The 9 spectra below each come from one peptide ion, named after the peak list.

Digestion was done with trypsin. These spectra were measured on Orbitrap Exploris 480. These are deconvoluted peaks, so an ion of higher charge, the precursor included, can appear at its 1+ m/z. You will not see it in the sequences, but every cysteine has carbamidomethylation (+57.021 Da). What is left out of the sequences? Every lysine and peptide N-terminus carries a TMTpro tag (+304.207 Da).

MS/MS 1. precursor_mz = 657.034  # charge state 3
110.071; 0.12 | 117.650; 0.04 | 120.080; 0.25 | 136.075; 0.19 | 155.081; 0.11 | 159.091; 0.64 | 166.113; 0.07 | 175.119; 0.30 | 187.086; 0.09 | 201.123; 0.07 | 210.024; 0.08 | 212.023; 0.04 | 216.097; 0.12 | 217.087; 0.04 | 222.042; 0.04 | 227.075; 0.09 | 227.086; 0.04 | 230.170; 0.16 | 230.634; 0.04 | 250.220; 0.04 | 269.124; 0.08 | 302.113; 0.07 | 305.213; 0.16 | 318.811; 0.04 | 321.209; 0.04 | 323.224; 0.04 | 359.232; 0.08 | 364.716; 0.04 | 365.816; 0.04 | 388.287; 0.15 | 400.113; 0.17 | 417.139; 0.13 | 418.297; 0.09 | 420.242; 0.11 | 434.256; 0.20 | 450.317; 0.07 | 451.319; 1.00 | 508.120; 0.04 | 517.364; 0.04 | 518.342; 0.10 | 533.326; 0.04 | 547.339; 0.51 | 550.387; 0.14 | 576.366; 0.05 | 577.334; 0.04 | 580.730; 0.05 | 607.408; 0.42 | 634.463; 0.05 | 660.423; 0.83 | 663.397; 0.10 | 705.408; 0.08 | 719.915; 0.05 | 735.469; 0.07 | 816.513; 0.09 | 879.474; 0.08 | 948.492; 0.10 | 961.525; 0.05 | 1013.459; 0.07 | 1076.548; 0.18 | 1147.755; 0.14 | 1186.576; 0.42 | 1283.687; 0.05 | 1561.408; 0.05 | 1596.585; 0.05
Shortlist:
- EILWDDASQGVK (99%)
Modified residues: only the fixed ones | Monoisotopic mass: 1968.0813 Da | Intensity explained: 50%
Peak labels: {"159.091": "Imm-W", "216.097": "int SQ", "302.113": "int WD", "305.213": "cleaved tag", "417.139": "int WDD", "434.256": "b1", "451.319": "y1", "547.339": "b2", "550.387": "y2", "607.408": "y3", "660.423": "b3", "735.469": "y4", "961.525": "b5", "1076.548": "b6"}

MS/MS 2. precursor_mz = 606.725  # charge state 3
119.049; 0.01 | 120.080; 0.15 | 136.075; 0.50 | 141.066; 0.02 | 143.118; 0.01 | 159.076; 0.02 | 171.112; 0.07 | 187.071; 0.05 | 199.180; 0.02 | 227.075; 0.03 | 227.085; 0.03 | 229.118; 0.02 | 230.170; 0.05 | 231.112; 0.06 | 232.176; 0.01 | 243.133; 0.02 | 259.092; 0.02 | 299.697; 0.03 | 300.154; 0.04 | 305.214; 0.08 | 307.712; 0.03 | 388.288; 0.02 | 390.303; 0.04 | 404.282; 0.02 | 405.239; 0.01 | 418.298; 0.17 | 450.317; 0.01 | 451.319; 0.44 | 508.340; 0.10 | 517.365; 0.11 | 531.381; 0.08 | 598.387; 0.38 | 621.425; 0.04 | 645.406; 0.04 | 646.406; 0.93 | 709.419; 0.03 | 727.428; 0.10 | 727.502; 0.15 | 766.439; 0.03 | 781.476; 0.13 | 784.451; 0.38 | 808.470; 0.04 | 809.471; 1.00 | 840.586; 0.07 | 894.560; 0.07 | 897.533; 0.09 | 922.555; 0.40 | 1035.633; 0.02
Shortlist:
- VIPLLEEVLGK (99%)
Modified residues: only the fixed ones | Monoisotopic mass: 1817.1523 Da | Intensity explained: 16%
Peak labels: {"305.214": "cleaved tag", "404.282": "b1", "451.319": "y1", "508.340": "y2", "517.365": "b2", "621.425": "y3", "727.502": "b4", "840.586": "b5"}

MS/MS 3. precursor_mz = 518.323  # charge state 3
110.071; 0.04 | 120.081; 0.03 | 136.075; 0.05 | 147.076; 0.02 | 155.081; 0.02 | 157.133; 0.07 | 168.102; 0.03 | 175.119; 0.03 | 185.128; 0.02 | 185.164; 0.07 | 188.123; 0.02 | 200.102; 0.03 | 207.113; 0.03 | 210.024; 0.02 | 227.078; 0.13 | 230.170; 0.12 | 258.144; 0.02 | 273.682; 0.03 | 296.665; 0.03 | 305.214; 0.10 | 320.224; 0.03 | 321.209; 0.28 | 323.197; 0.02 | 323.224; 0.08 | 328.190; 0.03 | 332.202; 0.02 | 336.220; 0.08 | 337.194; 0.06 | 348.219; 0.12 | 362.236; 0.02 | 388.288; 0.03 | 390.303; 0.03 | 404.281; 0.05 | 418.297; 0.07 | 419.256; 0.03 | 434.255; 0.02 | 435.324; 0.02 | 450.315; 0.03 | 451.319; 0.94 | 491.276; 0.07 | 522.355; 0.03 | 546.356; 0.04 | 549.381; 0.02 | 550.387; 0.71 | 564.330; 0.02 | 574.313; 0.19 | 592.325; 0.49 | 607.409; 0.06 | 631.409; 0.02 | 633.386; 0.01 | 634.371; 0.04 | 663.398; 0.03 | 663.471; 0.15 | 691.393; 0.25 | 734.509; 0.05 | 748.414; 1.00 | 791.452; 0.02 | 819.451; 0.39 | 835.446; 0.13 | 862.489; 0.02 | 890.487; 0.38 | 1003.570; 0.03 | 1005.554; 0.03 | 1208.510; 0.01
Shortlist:
- GETVGAALVK (99%)
Modified residues: only the fixed ones | Monoisotopic mass: 1551.9481 Da | Intensity explained: 71%
Peak labels: {"157.133": "int AL-28", "185.128": "int AL", "200.102": "int GAA", "258.144": "int TVG", "305.214": "cleaved tag", "362.236": "b1", "451.319": "y1", "491.276": "b2", "550.387": "y2", "564.330": "a3", "574.313": "b3-18", "592.325": "b3", "663.398": "a4", "663.471": "y3", "691.393": "b4", "734.509": "y4", "748.414": "b5", "791.452": "a6", "819.451": "b6", "862.489": "a7", "890.487": "b7", "1003.570": "b8"}

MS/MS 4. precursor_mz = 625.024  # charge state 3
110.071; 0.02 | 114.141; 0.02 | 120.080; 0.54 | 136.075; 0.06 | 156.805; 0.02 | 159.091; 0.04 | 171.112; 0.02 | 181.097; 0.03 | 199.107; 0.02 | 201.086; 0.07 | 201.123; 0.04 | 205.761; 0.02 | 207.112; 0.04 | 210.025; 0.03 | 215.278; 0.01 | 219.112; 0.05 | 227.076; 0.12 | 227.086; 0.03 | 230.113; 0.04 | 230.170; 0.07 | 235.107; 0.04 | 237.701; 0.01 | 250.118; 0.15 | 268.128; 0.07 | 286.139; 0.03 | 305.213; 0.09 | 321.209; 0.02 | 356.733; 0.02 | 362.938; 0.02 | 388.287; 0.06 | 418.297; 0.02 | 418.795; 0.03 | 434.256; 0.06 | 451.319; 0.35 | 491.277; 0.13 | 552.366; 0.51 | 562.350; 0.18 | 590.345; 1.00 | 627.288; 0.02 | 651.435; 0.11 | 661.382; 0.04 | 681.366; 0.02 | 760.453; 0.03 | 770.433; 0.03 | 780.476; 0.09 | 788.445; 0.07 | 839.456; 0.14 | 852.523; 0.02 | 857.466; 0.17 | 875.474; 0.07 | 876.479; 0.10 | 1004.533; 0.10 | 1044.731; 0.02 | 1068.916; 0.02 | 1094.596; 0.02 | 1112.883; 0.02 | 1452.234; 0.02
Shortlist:
- EGVPTSFAEVTK (99%)
Modified residues: only the fixed ones | Monoisotopic mass: 1872.0490 Da | Intensity explained: 76%
Peak labels: {"120.080": "Imm-F", "171.112": "int PT-28", "181.097": "int PT-18", "199.107": "int PT", "201.086": "int AE", "201.123": "int VT", "207.112": "int SF-28", "219.112": "int FA", "235.107": "int SF", "268.128": "int PTS-18", "286.139": "int PTS", "305.213": "cleaved tag", "434.256": "b1", "451.319": "y1", "491.277": "b2", "552.366": "y2", "562.350": "a3", "590.345": "b3", "651.435": "y3", "760.453": "a5", "770.433": "b5-18", "780.476": "y4", "788.445": "b5", "857.466": "b6-18", "875.474": "b6", "1004.533": "b7-18"}

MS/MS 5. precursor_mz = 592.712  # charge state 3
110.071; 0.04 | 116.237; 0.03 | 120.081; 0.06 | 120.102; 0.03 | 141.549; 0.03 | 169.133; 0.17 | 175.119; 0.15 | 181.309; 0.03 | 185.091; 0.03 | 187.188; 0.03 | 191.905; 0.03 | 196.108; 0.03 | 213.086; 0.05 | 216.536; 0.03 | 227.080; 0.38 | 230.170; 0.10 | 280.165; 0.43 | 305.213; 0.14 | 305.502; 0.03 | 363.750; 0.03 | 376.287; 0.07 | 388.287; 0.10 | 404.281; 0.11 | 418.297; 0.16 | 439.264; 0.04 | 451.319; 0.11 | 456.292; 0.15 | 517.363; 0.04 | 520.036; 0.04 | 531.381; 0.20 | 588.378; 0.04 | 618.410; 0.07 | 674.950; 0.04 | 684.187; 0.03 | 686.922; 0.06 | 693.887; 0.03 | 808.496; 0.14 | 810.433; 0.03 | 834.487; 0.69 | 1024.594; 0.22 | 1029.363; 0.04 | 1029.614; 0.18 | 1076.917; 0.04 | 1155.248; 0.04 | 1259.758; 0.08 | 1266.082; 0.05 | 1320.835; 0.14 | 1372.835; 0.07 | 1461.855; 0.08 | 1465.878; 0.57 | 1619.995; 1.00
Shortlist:
- VIEELKPLAR (90%)
Modified residues: only the fixed ones | Monoisotopic mass: 1775.1166 Da | Intensity explained: 17%
Peak labels: {"175.119": "y1", "305.213": "cleaved tag", "376.287": "a1", "404.281": "b1", "439.264": "y4-17", "456.292": "y4", "517.363": "b2", "618.410": "a3", "686.922": "y9^2+", "1259.758": "y8", "1320.835": "b6", "1372.835": "y9"}

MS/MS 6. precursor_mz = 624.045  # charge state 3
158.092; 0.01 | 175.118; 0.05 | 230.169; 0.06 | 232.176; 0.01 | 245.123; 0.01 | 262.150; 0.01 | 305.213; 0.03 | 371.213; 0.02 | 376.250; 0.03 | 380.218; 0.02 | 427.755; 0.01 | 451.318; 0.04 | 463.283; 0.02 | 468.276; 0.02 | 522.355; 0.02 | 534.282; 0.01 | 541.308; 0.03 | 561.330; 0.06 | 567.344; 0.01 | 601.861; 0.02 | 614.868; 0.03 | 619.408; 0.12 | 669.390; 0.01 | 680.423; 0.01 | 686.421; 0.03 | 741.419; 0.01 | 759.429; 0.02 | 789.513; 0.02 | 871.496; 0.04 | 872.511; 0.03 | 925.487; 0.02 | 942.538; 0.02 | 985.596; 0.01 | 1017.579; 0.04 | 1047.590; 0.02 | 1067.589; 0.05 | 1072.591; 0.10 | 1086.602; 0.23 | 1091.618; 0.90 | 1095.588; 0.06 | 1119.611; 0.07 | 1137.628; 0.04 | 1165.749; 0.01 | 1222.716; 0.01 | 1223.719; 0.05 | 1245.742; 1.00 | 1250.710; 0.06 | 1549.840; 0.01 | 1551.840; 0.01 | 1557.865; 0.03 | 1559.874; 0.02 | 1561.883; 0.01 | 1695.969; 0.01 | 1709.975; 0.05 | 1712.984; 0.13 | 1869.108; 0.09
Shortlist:
- NDKDGIPAK (90%)
Modified residues: only the fixed ones | Monoisotopic mass: 1869.1141 Da | Intensity explained: 7%
Peak labels: {"305.213": "cleaved tag", "451.318": "y1", "522.355": "y2", "534.282": "b2", "541.308": "b4^2+", "619.408": "y3", "789.513": "y5"}

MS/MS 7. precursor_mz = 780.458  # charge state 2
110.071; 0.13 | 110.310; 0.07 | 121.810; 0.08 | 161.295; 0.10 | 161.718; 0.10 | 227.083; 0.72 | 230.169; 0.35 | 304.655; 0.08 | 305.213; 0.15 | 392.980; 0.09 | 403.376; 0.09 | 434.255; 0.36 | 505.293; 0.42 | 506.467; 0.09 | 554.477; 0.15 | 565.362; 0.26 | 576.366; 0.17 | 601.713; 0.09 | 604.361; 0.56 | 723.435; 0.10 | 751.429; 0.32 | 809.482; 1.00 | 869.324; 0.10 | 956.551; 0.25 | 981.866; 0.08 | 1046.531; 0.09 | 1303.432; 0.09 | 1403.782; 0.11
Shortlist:
- EAVFPFNK (99%)
Modified residues: only the fixed ones | Monoisotopic mass: 1558.9005 Da | Intensity explained: 58%
Peak labels: {"305.213": "cleaved tag", "434.255": "b1", "505.293": "b2", "565.362": "y2", "576.366": "a3", "604.361": "b3", "723.435": "a4", "751.429": "b4", "809.482": "y4", "956.551": "y5"}

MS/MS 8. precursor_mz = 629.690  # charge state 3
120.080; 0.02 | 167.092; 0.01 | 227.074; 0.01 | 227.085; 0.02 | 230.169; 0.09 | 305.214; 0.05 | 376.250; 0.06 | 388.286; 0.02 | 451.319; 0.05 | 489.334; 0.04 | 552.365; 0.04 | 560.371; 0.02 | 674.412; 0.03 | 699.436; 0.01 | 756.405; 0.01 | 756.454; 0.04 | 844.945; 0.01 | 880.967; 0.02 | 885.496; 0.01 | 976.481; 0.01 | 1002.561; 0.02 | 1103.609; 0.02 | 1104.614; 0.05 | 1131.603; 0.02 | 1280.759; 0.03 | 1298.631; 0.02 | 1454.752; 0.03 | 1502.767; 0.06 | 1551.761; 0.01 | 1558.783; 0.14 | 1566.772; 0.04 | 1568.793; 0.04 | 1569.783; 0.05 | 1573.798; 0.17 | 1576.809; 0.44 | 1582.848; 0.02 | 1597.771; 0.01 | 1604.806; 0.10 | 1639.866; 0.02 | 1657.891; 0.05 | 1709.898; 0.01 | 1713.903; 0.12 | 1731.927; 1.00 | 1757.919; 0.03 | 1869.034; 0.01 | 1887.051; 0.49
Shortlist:
- AIANGRDEGFTK (90%)
Modified residues: only the fixed ones | Monoisotopic mass: 1886.0507 Da | Intensity explained: 26%
Peak labels: {"120.080": "Imm-F", "305.214": "cleaved tag", "376.250": "b1", "451.319": "y1", "489.334": "b2", "552.365": "y2", "560.371": "b3", "674.412": "b4", "699.436": "y3", "756.405": "y11^2+", "756.454": "y4", "885.496": "y5", "1002.561": "b7", "1103.609": "a8", "1131.603": "b8", "1887.051": "precursor"}

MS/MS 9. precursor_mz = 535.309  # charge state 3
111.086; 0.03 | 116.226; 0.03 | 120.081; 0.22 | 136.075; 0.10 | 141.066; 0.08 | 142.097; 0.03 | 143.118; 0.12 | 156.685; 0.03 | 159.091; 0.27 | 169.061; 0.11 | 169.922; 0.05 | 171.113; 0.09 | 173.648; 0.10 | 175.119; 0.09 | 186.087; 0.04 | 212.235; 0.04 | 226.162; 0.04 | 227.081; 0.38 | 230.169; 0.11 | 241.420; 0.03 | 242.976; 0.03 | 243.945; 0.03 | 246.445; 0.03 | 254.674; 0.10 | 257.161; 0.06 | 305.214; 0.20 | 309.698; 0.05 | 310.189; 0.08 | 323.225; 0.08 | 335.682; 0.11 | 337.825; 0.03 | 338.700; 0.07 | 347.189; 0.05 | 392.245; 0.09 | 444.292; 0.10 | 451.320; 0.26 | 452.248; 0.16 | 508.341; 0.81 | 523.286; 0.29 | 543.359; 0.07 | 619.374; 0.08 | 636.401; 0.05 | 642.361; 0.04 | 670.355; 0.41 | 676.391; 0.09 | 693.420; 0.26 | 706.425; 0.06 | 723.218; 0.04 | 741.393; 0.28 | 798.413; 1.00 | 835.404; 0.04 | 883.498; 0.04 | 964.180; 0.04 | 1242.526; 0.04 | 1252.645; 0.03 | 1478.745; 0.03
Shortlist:
- SMFAGLGQGK (99%)
Modified residues: only the fixed ones | Monoisotopic mass: 1602.9049 Da | Intensity explained: 64%
Peak labels: {"120.081": "Imm-F", "143.118": "int GL-28", "171.113": "int GL", "186.087": "int GQ", "226.162": "y1^2+", "254.674": "y2^2+", "305.214": "cleaved tag", "310.189": "y3-17^2+", "338.700": "y4-17^2+", "392.245": "b1", "451.320": "y1", "508.341": "y2", "523.286": "b2", "619.374": "y3-17", "636.401": "y3", "642.361": "a3", "670.355": "b3", "676.391": "y4-17", "693.420": "y4", "741.393": "b4", "798.413": "b5"}